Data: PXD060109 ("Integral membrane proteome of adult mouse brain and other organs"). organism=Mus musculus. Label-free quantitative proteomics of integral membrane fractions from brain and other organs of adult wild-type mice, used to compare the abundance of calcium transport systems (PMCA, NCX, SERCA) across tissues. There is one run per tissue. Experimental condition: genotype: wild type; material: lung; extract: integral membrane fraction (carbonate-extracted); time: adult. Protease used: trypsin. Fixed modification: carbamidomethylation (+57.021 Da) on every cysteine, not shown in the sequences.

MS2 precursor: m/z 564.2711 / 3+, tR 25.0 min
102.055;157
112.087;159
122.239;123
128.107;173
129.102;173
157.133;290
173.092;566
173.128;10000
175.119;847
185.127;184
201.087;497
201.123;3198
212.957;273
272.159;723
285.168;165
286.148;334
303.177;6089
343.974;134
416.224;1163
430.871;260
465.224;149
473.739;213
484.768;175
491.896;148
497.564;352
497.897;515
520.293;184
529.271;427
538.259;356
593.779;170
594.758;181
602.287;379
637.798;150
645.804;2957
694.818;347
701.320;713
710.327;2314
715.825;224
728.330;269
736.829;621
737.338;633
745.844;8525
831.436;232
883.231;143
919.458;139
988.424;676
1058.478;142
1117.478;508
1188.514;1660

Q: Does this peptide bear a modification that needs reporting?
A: No.

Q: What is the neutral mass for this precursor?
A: Result 1689.791 Da; calc: (m/z − 1.00728) × 3.

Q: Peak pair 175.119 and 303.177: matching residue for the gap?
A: That is a gap of 128.058, so it matches glutamine (Q) (residue mass 128.059).

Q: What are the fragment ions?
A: y1+ (175.119) | y2+ (303.177) | y6+ (831.436) | y6++ (416.224) | y7++ (473.739) | y8++ (538.259) | y9++ (602.287) | y10++ (645.804) | y11++ (710.327) | y12++ (745.844) | y12+++ (497.564) | b2+ (201.123) | b3+ (272.159) | b12++ (694.818) | y2-H2O+ (285.168) | y2-NH3+ (286.148) | y7-NH3++ (465.224) | y8-NH3+ (1058.478) | y9-NH3++ (593.779) | y11-H2O++ (701.320) | y12-H2O++ (736.829) | y12-NH3++ (737.338) | a2+ (173.128) | int LA-CO (157.133) | int AE-CO (173.092) | int LA (185.127) | int AE (201.087) | int DKER (529.271) | Imm-E (102.055) | Imm-R-NH3 (112.087) | y12+++ 13C (497.897)

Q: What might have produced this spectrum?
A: SLAESQEDKERDQR, probability 99%